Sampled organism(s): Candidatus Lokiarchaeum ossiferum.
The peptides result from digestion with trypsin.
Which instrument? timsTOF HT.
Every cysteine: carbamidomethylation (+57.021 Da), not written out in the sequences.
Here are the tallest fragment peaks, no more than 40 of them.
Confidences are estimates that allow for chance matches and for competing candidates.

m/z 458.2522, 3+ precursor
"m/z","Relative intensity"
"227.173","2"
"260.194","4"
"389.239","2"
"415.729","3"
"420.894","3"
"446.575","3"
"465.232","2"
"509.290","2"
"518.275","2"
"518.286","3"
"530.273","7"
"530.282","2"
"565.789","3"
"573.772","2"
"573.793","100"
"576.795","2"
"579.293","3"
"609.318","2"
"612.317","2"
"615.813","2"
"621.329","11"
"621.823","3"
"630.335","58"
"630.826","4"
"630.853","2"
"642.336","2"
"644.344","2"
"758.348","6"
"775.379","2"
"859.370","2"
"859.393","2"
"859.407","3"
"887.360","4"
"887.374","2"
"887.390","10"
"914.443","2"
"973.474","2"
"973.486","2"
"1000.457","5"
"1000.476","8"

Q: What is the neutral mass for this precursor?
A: M = (m/z − 1.00728) × 3 = 1371.735 Da.

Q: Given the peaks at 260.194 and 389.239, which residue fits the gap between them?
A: Spacing 129.045 -> glutamate (E), residue mass 129.043.

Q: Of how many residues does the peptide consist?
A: The peptide is 11 residues long.

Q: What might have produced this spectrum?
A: LLSQRQEEELK (prob. 0.99)

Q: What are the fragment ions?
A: 227.173 is b2, 260.194 is y2, 389.239 is y3, 518.286 is y4, 530.273 is y8 2+, 573.793 is y9 2+, 621.329 is y10-H2O 2+, 621.823 is y10-NH3 2+, 630.335 is y10 2+, 758.348 is y6-NH3, 775.379 is y6, 914.443 is y7-NH3

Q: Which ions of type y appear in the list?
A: y2, y3, y4, y6, y8, y9 and y10.

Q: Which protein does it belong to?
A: Tetratricopeptide repeat protein (NEF87_004034, A0ABY6HYW2), residues 603 to 613.

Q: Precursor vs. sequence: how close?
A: Calc. m/z 458.2525, error -0.7 ppm.